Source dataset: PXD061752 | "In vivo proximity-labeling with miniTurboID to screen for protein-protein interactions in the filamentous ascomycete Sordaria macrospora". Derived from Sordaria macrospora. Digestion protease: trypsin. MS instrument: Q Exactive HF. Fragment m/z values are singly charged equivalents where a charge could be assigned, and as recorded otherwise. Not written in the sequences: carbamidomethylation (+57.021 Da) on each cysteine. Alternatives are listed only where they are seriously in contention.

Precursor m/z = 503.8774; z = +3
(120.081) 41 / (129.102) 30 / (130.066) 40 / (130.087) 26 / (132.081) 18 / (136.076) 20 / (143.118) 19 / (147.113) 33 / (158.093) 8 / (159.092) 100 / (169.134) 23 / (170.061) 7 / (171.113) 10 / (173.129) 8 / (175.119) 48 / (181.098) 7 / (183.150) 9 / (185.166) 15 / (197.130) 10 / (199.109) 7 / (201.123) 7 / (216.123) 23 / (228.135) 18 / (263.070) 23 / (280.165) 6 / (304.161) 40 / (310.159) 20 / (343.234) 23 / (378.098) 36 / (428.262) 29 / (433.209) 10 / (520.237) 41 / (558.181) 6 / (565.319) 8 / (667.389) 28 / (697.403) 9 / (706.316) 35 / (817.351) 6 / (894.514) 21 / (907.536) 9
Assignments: 175.119 is y1+, 304.161 is y2+, 433.209 is y3+, 520.237 is y4+, 706.316 is y5+, 263.070 is b2+, 378.098 is b3+, 158.093 is y1-NH3+, 817.351 is y6-H2O+, 171.113 is int PT-CO, 173.129 is int TV-CO, 181.098 is int PT-H2O, 199.109 is int PT, 201.123 is int TV, 159.092 is imm(W)
Best hit: M[Oxidation]DDPTVEWSEER (0.99)
Modified residues: oxidation on M1; Formula: C62H92N16O26S; Theoretical neutral mass: 1508.6089 Da; Error: +0.9 ppm; Intensity explained: 44%; Protein match: Elongation factor 1-alpha (SMACR_03426, A0A8S8ZCE2); Location: 449-460; Measured neutral mass: 1508.610 Da; Residues whose order the peaks leave open: M1-D2, P4-E7